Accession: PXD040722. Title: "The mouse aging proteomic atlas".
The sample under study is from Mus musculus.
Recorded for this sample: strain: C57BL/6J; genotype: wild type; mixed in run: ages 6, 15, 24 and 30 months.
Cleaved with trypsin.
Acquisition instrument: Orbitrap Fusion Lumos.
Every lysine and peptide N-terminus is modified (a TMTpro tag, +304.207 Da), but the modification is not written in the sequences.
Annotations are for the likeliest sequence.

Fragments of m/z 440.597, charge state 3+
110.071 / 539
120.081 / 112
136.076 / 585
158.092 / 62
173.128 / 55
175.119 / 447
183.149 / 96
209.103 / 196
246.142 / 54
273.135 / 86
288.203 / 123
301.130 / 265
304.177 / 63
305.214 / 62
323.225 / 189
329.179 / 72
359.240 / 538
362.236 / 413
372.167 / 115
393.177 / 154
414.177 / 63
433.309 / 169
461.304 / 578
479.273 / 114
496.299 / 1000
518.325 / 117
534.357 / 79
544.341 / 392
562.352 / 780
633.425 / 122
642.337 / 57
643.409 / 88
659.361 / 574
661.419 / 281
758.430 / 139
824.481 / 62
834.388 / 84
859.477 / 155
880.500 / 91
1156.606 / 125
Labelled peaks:
496.30: y4
562.35: b3
136.08: imm Y
461.30: b2
659.36: y5
110.07: imm H
359.24: y3
175.12: y1
362.24: b1
544.34: b3-18
661.42: b4
301.13: internal YH
209.10: internal HA
433.31: a2
859.48: y7
758.43: y6
288.20: y2
633.43: a4
372.17: internal YHA
479.27: y4-17
643.41: b4-18
273.14: internal YH-28
534.36: a3
305.21: tag ion
824.48: b5
158.09: y1-17
642.34: y5-17
Ranked matches:
1. GVTVYHALR: 0.99
Calculated mass: 1318.7682 Da; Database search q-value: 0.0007; From protein: Low-density lipoprotein receptor-related protein 2 (Lrp2, A2ARV4); Residues: 646-654; Residues whose order the peaks leave open: none